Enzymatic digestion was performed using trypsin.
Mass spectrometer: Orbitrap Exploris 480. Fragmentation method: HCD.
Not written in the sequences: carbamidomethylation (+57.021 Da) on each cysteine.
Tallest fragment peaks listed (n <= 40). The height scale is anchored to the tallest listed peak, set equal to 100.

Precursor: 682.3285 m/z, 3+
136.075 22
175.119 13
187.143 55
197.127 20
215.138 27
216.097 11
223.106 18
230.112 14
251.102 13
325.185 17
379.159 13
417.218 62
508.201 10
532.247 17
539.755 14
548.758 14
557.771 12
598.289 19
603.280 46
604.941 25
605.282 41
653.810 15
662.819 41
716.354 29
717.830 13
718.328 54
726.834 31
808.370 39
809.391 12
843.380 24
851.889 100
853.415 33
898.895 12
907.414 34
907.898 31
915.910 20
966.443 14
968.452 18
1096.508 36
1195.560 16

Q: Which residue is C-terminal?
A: Residue: arginine (R).

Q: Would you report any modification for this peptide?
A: None.

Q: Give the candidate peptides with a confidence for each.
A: LTQSYQEVQDHLADGANR (0.99)

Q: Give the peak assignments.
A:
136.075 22 imm. Y
175.119 13 y1
187.143 55 a2
197.127 20 b2-H2O
215.138 27 b2
216.097 11 internal-QS
223.106 18 internal-SY-CO
230.112 14 internal-TQ
251.102 13 internal-SY
325.185 17 b3-H2O
379.159 13 internal-QSY
417.218 62 y4
508.201 10 internal-SYQE
532.247 17 y5
539.755 14 y10-H2O 2+
548.758 14 y10 2+
557.771 12 none
598.289 19 y11 2+
603.280 46 y6
604.941 25 none
605.282 41 none
653.810 15 y12-H2O 2+
662.819 41 y12 2+
716.354 29 y7
717.830 13 y13-H2O 2+
718.328 54 y13-NH3 2+
726.834 31 y13 2+
808.370 39 y14 2+
809.391 12 none
843.380 24 b15 2+
851.889 100 y15 2+
853.415 33 y8
898.895 12 none
907.414 34 y16-NH3 2+
907.898 31 none
915.910 20 y16 2+
966.443 14 y17 2+
968.452 18 y9
1096.508 36 y10
1195.560 16 y11